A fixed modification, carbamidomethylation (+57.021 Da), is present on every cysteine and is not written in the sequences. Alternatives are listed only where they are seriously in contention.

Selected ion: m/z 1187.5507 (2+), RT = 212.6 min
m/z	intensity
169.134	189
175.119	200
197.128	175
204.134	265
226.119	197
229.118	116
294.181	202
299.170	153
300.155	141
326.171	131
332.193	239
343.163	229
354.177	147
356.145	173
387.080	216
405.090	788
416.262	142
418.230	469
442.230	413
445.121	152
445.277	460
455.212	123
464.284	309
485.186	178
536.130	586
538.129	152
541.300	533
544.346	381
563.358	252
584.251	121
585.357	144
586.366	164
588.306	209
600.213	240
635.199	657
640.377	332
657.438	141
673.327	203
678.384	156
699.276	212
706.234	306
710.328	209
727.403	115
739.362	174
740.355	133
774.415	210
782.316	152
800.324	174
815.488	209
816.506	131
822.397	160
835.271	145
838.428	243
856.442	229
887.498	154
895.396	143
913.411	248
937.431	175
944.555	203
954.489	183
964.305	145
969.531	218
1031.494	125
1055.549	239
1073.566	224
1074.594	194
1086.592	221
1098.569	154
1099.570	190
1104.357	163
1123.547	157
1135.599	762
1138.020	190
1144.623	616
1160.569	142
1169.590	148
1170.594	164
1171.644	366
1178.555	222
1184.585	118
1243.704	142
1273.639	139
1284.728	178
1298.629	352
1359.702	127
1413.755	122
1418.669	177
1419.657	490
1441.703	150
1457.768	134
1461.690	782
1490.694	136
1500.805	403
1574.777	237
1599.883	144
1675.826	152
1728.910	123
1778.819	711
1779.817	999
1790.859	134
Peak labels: 294.18 y2, 464.28 y4, 563.36 y5, 678.38 y6, 954.49 y8, 1055.55 y9, 1184.59 y10, 1298.63 y11, 1461.69 y12, 1574.78 y13, 1675.83 y14, 838.43 y14++, 1790.86 y15, 1138.02 y19++, 197.13 b2, 326.17 b3, 455.21 b4, 584.25 b5, 699.28 b6, 800.32 b7, 913.41 b8, 782.32 b7-H2O, 895.40 b8-H2O, 169.13 a2, 1178.56 prec-H2O++, 356.15 int PEE, 485.19 int PEEE, 600.21 int PEEED
Proposed peptide: VPEEEDTIYNETFEDVGLFK (99%)
Explained intensity: 25%
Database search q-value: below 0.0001
Precursor neutral mass: 2373.087 Da
Order not shown by the fragments: F13-E14, G17-L18, F19-K20

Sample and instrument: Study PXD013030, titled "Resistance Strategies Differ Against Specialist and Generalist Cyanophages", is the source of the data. Recorded for this sample: organism: Synechococcus; treatment: cyanophage infection. The peptides result from digestion with trypsin. Setup: Q Exactive, HCD.